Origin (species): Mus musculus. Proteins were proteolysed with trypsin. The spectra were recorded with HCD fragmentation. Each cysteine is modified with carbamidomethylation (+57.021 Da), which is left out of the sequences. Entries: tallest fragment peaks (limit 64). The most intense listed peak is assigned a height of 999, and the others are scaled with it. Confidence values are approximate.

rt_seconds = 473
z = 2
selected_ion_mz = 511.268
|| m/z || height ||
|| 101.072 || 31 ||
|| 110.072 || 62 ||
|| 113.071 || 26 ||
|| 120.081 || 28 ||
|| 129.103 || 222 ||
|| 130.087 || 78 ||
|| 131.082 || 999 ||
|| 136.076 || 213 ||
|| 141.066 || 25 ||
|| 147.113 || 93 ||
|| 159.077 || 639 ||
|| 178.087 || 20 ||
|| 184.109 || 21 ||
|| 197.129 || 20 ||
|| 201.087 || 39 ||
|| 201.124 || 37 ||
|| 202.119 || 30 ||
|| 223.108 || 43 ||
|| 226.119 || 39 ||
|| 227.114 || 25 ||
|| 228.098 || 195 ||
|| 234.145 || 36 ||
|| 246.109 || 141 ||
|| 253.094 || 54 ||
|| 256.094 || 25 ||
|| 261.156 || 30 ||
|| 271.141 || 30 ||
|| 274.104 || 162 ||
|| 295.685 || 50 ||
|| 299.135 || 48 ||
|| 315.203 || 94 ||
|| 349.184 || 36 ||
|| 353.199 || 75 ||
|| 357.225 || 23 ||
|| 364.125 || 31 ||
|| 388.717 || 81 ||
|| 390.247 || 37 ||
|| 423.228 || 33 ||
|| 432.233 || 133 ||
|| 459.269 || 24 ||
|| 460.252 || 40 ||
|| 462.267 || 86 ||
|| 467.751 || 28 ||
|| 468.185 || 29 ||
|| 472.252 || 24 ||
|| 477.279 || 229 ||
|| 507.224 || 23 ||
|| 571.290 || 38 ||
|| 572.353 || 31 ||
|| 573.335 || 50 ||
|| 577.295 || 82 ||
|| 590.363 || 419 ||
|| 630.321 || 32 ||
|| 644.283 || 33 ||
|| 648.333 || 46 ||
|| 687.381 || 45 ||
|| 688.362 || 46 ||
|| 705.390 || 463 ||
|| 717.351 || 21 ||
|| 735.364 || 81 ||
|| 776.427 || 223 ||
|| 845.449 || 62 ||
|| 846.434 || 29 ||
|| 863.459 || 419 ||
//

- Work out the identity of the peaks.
  y1 +K (147.11), y2 +S (234.15), y3 +R (390.25), y4 +S (477.28), y5 +L (590.36), y5++ (295.69), y6 +D (705.39), y6++ (353.20), y7 +A (776.43), y7++ (388.72), y8 +S (863.46), y8++ (432.23), y9++ +A (467.75), b2 +SA (159.08), b3 +S (246.11), y1-H2O (129.10), y1-NH3 (130.09), y4-H2O (459.27), y4-NH3 (460.25), y5-H2O (572.35), y5-NH3 (573.34), y6-H2O (687.38), y6-NH3 (688.36), y8-H2O (845.45), y8-NH3 (846.43), y8-H2O++ (423.23), b2-H2O (141.07), b3-H2O (228.10), b4-H2O (299.14), a2 (131.08), internal LS (201.12), internal SAD-H2O (256.09), internal SAD (274.10), internal LSR (357.23), internal DLSR (472.25)

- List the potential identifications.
  SASADLSRSK
Match confidence: near certain
Alternative assignments: none found

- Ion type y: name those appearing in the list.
  y1, y2, y3, y4, y5, y6, y7, y8 and y9.